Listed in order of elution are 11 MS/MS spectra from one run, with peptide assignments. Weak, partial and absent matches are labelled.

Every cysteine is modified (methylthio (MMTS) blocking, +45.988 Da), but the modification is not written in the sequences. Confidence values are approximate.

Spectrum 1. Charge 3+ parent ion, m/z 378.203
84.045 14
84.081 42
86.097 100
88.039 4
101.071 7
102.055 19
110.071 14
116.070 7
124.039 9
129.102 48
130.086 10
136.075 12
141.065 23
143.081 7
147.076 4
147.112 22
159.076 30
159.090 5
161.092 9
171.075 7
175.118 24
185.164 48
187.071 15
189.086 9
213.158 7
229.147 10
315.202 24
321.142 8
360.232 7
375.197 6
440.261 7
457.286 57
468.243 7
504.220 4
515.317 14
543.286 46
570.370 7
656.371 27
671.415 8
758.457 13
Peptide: GESTSTIPGKR
Reliability: 0.99
Alternative assignments: none found
PTMs: none; Cleavages seen: 6 of 10
Fragment ions:
84.045  imm. E-H2O
84.081  imm. K-NH3
86.097  imm. L/I
102.055  imm. E
159.076  a2
175.118  y1
187.071  b2
229.147  y4++
360.232  y3
440.261  y4-NH3
457.286  y4
570.370  y5
671.415  y6

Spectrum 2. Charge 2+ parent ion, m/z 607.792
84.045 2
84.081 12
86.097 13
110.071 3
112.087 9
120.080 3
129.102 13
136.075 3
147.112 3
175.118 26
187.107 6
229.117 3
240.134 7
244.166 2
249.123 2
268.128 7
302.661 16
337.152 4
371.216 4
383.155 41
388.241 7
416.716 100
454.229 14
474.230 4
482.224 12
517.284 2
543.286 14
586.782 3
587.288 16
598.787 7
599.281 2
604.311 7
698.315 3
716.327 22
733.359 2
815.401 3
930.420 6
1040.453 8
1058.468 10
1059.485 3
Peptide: (pyro)-QGVDVESEGRR
Reliability: 0.99
Alternative assignments: none found
PTMs: cyclisation to pyroglutamate on the N-terminus; Cleavages seen: 7 of 10
Fragment ions:
84.045  a1
112.087  imm. R-NH3
175.118  y1
229.117  internal VE
240.134  a3
268.128  b3
302.661  y5++
371.216  y3-NH3
383.155  b4
388.241  y3
416.716  y7++
454.229  a5
474.230  y8++
482.224  b5
517.284  y4
587.288  y5-NH3
598.787  precursor-H2O++
599.281  precursor-NH3++
604.311  y5
716.327  y6-NH3
733.359  y6
815.401  y7-NH3
930.420  y8-NH3
1040.453  b10

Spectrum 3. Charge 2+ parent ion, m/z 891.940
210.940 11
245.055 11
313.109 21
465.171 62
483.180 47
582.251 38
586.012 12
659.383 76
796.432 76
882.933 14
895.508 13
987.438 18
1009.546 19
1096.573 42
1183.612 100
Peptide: (pyro)-QNSSTVSSNVHGNTIVR
Reliability: 0.90
Alternative assignments: none found
PTMs: cyclisation to pyroglutamate on the N-terminus; Cleavages seen: 7 of 16
Fragment ions:
313.109  b3
483.180  b5-H2O
582.251  b6-H2O
659.383  y6
796.432  y7
882.933  precursor-H2O++
895.508  y8
987.438  b10
1009.546  y9
1096.573  y10
1183.612  y11

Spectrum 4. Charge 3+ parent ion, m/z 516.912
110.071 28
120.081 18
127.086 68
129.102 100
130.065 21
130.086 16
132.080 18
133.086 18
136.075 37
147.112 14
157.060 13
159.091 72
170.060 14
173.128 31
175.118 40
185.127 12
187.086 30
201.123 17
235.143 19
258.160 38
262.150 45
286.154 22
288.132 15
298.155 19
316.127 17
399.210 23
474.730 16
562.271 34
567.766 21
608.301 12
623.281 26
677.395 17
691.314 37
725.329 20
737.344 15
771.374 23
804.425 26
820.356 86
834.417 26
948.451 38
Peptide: VWEWKEEYHSR
Reliability: 0.99
Alternative assignments: none found
PTMs: none; Cleavages seen: 10 of 10
Fragment ions:
110.071  imm. H
136.075  imm. Y
159.091  imm. W
175.118  y1
258.160  a2
262.150  y2
286.154  b2
288.132  internal WE-CO
316.127  internal WE
399.210  y3
474.730  y7++
562.271  y4
567.766  y8++
623.281  y9-H2O++
691.314  y5
725.329  y10++
820.356  y6
948.451  y7

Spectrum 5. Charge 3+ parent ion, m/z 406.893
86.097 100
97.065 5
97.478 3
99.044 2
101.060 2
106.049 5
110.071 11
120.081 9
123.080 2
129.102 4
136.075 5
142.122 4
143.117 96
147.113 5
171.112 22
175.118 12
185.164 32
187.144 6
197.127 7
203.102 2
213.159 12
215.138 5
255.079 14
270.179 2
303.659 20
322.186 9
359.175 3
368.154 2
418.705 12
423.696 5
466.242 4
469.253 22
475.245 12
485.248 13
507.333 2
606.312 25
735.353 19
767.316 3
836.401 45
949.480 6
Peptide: GLVLTEHFFR
Reliability: 0.99
Alternative assignments: none found
PTMs: none; Cleavages seen: 8 of 9
Fragment ions:
86.097  imm. L/I
110.071  imm. H
120.081  imm. F
143.117  a2
171.112  b2
175.118  y1
185.164  internal LV-CO
187.144  internal LT-CO
197.127  internal LT-H2O
213.159  internal LV
215.138  internal LT
270.179  b3
303.659  y4++
322.186  y2
359.175  y5-H2O++
368.154  internal TEH
418.705  y6++
466.242  y7-H2O++
469.253  y3
475.245  y7++
606.312  y4
735.353  y5
836.401  y6
949.480  y7

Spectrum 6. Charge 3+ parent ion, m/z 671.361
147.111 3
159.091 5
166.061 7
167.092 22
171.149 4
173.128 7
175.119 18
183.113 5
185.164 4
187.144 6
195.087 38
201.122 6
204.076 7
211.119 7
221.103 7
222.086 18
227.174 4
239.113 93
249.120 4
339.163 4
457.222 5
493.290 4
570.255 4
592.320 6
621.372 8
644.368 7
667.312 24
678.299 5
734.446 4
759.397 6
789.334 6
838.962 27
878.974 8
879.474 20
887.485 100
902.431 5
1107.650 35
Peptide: THPPSNRDPIYLGYLLR
Reliability: 0.90
Alternative assignments: none found
PTMs: none; Cleavages seen: 6 of 16
Fragment ions:
175.119  y1
211.119  a2
221.103  b2-H2O
227.174  internal LL
239.113  b2
621.372  y5
667.312  internal PPSNRD
734.446  y6
838.962  y14++
878.974  y15-NH3++
887.485  y15++
1107.650  y9

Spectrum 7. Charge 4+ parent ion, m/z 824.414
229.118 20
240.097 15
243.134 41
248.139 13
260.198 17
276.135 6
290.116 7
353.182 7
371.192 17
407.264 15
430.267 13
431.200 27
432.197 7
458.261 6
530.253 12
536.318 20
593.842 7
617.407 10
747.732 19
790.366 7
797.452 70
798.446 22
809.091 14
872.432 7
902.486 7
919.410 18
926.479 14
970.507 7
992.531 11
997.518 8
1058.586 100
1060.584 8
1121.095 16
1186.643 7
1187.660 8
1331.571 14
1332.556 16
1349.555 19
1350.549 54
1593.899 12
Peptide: IEQFM(ox)EEMYQDKLPPNVKPNETPIFLK
Reliability: 0.65
Alternative assignments: IEQFMEEM(ox)YQDKLPPNVKPNETPIFLK, probability 0.25
Same sequence; the site is what is uncertain.
Fragment ions (first sequence):
243.134  b2
248.139  internal QF-CO
260.198  y2
276.135  internal QF
353.182  b3-H2O
371.192  b3
407.264  y3
536.318  internal PPNVK
593.842  y10++
617.407  y5
797.452  y14++
1058.586  y9
1186.643  y20++
1593.899  y14

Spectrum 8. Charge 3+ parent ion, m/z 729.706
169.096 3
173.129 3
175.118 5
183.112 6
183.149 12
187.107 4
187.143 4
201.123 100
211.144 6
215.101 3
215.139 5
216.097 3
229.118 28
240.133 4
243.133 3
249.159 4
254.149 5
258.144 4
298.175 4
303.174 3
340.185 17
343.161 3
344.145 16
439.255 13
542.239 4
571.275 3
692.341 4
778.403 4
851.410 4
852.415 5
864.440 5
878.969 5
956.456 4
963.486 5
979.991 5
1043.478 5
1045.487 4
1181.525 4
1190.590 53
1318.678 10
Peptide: DLDSPIEVKPEIGELEFEK
Reliability: 0.90
Alternative assignments: none found
PTMs: none; Cleavages seen: 6 of 18
Fragment ions:
183.149  internal PI-CO
201.123  a2
211.144  internal PI
215.139  internal IE-CO
229.118  b2
243.133  internal IE
258.144  y2-H2O
298.175  internal SPI
340.185  internal PIE
344.145  b3
439.255  internal PIEV
851.410  y7
852.415  y7 isotope
878.969  y15++
979.991  y17++
1190.590  y10
1318.678  y11

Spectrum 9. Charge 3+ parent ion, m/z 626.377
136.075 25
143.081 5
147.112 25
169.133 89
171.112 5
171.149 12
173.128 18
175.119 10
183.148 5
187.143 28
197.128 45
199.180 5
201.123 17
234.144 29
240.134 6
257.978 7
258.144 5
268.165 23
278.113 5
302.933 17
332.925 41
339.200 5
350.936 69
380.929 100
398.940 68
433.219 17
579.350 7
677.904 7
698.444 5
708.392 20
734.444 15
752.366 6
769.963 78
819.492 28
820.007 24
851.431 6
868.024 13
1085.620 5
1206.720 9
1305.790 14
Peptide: AAPVAIIRPLIGATEAVSK
Reliability: 0.90
Alternative assignments: none found
PTMs: none; Cleavages seen: 8 of 18
Fragment ions:
143.081  b2
147.112  y1
234.144  y2
240.134  b3
258.144  y5-H2O++
268.165  internal APV
339.200  b4
677.904  y13++
734.444  y14++
769.963  y15++
819.492  y16++
868.024  y17++
1085.620  y11

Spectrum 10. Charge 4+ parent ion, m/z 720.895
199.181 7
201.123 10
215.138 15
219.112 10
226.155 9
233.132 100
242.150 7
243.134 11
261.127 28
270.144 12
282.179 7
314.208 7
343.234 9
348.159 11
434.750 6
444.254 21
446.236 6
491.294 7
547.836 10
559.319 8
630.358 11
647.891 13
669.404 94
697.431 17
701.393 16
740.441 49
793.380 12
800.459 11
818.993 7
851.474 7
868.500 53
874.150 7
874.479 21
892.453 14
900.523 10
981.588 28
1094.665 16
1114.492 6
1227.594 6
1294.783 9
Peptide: M(ox)ISSLFDSGKYEIVSLLLQAPKPTAR
Reliability: 0.90
Alternative assignments: none found
PTMs: oxidation on M1; Cleavages seen: 10 of 25
Fragment ions:
201.123  internal IS
215.138  internal EI-CO
226.155  internal PK
233.132  a2
242.150  internal LQ
243.134  internal EI
261.127  b2
270.144  internal PTA
314.208  internal SLL
348.159  b3
434.750  y8++
444.254  y4
491.294  y9++
547.836  y10++
647.891  y12++
669.404  y6
697.431  y13++
740.441  y7
851.474  y8-NH3
868.500  y8
874.150  y24+++
981.588  y9
1094.665  y10
1294.783  y12

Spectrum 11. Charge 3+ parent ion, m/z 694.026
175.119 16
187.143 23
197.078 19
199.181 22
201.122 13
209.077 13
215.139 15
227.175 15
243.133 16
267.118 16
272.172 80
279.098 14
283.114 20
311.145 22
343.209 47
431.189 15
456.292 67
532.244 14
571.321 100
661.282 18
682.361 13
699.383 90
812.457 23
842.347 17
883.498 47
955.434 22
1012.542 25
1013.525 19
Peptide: YDLYESAILEALQDLAPR
Reliability: 0.99
Alternative assignments: none found
PTMs: none; Cleavages seen: 12 of 17
Fragment ions:
175.119  y1
199.181  internal IL-CO
215.139  internal LE-CO
227.175  internal IL
243.133  internal LE
272.172  y2
279.098  b2
343.209  y3
456.292  y4
571.321  y5
699.383  y6
812.457  y7
842.347  b7
883.498  y8
955.434  b8
1012.542  y9

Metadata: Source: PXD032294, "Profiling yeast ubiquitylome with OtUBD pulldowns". Sample: Saccharomyces cerevisiae. Recorded for this sample: material: whole cell lysate, affinity pulldown eluate; medium: YPD; time: mid-exponential phase. Digestion enzyme: trypsin. Which instrument? Q Exactive.